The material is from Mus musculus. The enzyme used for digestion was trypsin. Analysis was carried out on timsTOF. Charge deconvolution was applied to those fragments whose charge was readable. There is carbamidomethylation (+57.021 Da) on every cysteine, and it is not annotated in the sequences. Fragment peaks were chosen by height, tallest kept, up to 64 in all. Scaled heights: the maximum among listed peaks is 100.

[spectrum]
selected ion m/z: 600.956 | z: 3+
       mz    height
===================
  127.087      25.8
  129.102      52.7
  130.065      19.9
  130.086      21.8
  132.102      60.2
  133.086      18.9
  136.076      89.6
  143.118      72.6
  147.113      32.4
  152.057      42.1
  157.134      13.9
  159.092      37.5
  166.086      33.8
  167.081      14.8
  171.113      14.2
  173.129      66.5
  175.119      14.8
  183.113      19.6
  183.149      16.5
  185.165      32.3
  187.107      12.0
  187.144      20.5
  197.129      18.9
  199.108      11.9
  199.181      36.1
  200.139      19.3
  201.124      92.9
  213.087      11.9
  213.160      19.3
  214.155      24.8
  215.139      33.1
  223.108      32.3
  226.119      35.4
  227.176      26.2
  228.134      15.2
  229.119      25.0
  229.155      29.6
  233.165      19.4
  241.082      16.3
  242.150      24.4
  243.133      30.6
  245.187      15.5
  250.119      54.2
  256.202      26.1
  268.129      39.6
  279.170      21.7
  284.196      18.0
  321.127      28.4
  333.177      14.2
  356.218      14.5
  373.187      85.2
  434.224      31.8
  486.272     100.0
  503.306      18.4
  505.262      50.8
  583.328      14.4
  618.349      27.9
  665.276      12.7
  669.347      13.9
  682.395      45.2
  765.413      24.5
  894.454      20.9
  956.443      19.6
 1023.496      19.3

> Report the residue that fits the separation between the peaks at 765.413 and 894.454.
The difference is 129.041, which corresponds to glutamate (E), residue mass 129.043.

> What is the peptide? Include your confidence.
EEYSGVIEEFLATGEK
Estimated confidence: 99%
Could also be: none

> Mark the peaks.
147.113 -> y1; 333.177 -> y3; 434.224 -> y4; 505.262 -> y5; 618.349 -> y6; 765.413 -> y7; 894.454 -> y8; 1023.496 -> y9; 665.276 -> b6; 129.102 -> y1-H2O; 130.086 -> y1-NH3; 241.082 -> b2-H2O; 136.076 -> imm. Y

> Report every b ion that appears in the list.
b6.

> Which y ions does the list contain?
y1, y3, y4, y5, y6, y7, y8 and y9.

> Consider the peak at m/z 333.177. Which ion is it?
That peak, m/z 333.177, is y3: the last 3 residues (GEK), charge 1+.

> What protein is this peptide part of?
Aminopeptidase B (Rnpep, Q8VCT3), residues 261 to 276.